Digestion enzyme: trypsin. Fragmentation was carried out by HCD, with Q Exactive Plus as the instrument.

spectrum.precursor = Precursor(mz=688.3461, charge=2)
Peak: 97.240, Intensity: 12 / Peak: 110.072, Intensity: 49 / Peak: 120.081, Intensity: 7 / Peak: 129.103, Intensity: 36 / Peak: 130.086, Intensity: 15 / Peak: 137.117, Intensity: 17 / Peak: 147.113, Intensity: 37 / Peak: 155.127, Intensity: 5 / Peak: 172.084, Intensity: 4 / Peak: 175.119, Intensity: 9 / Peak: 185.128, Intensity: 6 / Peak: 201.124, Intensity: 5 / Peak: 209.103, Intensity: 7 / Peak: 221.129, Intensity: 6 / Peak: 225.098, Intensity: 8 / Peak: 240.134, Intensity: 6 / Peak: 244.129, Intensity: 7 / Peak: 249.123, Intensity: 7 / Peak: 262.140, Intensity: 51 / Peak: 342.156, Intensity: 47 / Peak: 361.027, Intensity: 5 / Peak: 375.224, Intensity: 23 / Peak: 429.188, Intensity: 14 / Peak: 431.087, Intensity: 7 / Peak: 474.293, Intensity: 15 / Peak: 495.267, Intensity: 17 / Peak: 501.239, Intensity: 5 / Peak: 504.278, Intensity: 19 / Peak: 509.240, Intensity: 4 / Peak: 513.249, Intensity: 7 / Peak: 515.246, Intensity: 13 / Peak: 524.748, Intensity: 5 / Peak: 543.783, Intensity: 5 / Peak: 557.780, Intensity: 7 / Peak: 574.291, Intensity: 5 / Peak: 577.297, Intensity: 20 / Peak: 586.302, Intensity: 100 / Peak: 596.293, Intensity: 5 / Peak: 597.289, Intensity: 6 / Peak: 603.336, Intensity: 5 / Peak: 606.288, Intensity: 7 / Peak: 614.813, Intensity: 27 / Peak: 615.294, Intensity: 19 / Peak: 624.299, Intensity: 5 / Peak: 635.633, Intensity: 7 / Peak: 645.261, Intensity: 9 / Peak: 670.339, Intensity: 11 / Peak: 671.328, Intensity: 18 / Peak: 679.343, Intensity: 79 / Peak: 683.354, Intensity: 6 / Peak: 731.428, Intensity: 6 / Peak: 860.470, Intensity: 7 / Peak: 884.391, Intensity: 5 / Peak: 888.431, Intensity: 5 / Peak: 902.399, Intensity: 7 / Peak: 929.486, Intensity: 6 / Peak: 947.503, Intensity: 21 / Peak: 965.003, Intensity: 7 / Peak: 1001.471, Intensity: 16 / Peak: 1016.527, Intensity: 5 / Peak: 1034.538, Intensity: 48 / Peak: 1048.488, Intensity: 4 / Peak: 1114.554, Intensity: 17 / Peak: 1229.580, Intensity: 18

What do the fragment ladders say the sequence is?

Charge 2+ and m/z 688.3461 put the neutral mass of the precursor at 1374.678 Da.

y ladder, read from the C-terminal end, beginning with water plus a proton (19.018):
y1 147.113: +128.095 = K
y2 262.140: +115.027 = D
y3 375.224: +113.084 = L/I
y4 474.293: +99.069 = V
y5 603.336: +129.043 = E
y6 731.428: +128.092 = K
y7 860.470: +129.042 = E
y8 947.503: +87.033 = S
y9 1034.538: +87.035 = S
Subtract the last y ion from the whole peptide (MH+): 341.15 = a gap that may be C(+125.05) + L/I (this step gives no order)

The b-ion series, read from the N-terminus, with a start of 1.007 (one proton):
b 342.156: +341.149 = a gap that may be C(+125.05) + L/I (this step gives no order)
b 429.188: +87.032 = S
b 645.261: +216.073 = a gap that may be D + T, or E + S (this step gives no order)
b 902.399: +257.138 = a gap that may be E + K, or R + T (this step gives no order)
b 1001.471: +99.072 = V
b 1114.554: +113.083 = L/I
b 1229.580: +115.026 = D
MH+ - H2O - last b ion: 128.09 = K

That gives [gap 341.149]SSEKEVLDK; these steps do not settle the rest. Mass does not tell L from I, so L stands for either.

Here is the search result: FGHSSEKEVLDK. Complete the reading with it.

341.149 = FGH (calculated 341.149)
Peptide mass: 1374.678 Da (calculated).

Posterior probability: 99%
Explained peaks:
  110.072 H immonium
  120.081 F immonium
  129.103 y1-H2O
  130.086 y1-NH3
  147.113 y1
  225.098 internal-HS
  244.129 y2-H2O
  262.140 y2
  342.156 b3
  375.224 y3
  429.188 b4
  474.293 y4
  501.239 b9++
  557.780 b10++
  577.297 y10-H2O++
  586.302 y10++
  603.336 y5
  606.288 b11-H2O++
  614.813 y11++
  615.294 b11++
  645.261 b6
  679.343 parent-H2O++
  731.428 y6
  860.470 y7
  884.391 b8-H2O
  902.399 b8
  929.486 y8-H2O
  947.503 y8
  1001.471 b9
  1016.527 y9-H2O
  1034.538 y9
  1114.554 b10
  1229.580 b11